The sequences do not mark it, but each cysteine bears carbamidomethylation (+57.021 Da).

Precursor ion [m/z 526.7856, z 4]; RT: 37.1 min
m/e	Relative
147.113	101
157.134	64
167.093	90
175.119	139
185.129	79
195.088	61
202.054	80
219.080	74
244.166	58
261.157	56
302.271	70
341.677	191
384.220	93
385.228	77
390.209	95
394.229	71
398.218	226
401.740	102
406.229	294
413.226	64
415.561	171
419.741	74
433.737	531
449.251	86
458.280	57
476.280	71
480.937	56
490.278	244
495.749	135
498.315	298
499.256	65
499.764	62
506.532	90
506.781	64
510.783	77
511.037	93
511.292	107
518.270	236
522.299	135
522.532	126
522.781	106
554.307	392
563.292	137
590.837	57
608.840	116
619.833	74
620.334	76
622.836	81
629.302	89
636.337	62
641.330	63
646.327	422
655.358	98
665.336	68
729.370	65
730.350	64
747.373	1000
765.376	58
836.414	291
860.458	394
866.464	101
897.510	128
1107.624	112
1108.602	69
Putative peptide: HGRIAM[+15.9949]LAIAGHLTQQNTR - high
Modified residues: oxidation on M6; Chemical formula: C88H150N32O26S; Theoretical neutral mass: 2103.1120 Da; Share of listed intensity explained: 63%; Cleavages seen: 12 of 18; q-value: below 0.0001; Measured neutral mass: 2103.113 Da; Residues the ladder does not order: H1-G2, R3-M6, A10-G11, N17-T18
Peak assignments: 157.134 internal-IA-CO, 167.093 a2, 175.119 y1, 185.129 internal-IA, 195.088 b2, 219.080 internal-AM[+15.9949], 341.677 b6++, 390.209 y3, 398.218 b7++, 415.561 b12+++, 433.737 b8++, 490.278 b9++, 510.783 prec-CH4SO++++, 511.037 prec-CH4SO++++ M+1, 511.292 prec-CH4SO++++ M+2, 518.270 y4, 522.532 prec-NH3++++, 522.781 prec-NH3++++ M+1, 554.307 b11++, 563.292 y10++, 619.833 y11++, 620.334 y11++ M+1, 622.836 b12++, 629.302 y5-NH3, 646.327 y5, 655.358 y12++, 729.370 y6-H2O, 730.350 y6-NH3, 747.373 y6, 860.458 y7, 866.464 b8

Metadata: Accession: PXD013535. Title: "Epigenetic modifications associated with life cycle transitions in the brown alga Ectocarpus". This one is from Ectocarpus siliculosus. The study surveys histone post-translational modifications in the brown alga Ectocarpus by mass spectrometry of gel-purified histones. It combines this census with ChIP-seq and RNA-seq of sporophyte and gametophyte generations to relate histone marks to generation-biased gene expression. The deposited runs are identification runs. Sample conditions: strain: Ec32; material: histones from isolated nuclei; extract: acid-extracted histones, SDS-PAGE gel band, protease digest. Proteolysis: trypsin. Mass spectrometer Q Exactive HF-X, fragmentation HCD.